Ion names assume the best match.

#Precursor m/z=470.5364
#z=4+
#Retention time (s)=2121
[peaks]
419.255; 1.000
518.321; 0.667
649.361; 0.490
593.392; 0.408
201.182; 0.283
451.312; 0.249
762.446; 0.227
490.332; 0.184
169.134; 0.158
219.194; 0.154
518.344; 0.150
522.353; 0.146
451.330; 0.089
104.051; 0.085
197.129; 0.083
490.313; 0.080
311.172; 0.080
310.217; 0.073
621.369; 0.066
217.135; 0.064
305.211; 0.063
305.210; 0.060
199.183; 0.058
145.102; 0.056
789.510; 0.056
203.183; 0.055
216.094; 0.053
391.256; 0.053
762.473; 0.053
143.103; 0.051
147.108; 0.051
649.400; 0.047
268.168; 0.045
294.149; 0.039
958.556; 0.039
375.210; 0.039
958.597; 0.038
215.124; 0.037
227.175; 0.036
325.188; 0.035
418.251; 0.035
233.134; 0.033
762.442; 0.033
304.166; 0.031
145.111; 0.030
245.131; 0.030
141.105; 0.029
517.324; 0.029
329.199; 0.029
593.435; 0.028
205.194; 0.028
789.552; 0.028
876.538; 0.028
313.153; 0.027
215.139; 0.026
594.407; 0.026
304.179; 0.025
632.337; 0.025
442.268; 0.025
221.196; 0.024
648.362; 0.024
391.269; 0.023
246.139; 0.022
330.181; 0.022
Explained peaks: 104.051 is immonium M, 169.134 is internal PV-CO, 197.129 is internal PV, 215.139 is internal LT, 217.135 is internal MI-CO, 227.175 is internal IL, 245.131 is internal MI, 305.211 is cleaved tag, 311.172 is internal NPV, 391.256 is a1, 419.255 is b1, 451.312 is y1, 490.332 is a2, 518.321 is b2, 522.353 is y2, 593.392 is y3, 621.369 is a3, 632.337 is b3-NH3, 649.361 is b3, 762.446 is b4, 789.510 is y5, 958.556 is b6-H2O
Peptide call: [+304.2054]-NVMILTNPVAAK[+304.2054], probability 0.99
Calculated mass: 1878.1222 Da
Mass error: -3.0 ppm
Intensity explained: 67%
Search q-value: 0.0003
Protein: Testin (Tes, P47226)
Measured neutral mass: 1878.116 Da
Stretches of unproven order: L5-N7, P8-V9

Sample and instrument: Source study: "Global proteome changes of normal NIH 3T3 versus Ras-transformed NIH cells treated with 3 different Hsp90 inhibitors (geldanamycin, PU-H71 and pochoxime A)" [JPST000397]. Sample: Mus musculus. Sample details: material: cultured fibroblast cells; time: 24 h treatment; medium: DMEM with 10% fetal bovine serum; mixed in run: normal NIH-3T3 and Ras-transformed NIH-3T3 cells treated with vehicle (DMSO), geldanamycin, PU-H71 or pochoxime A. The enzyme used for digestion was trypsin. Spectrometer: TripleTOF 5600.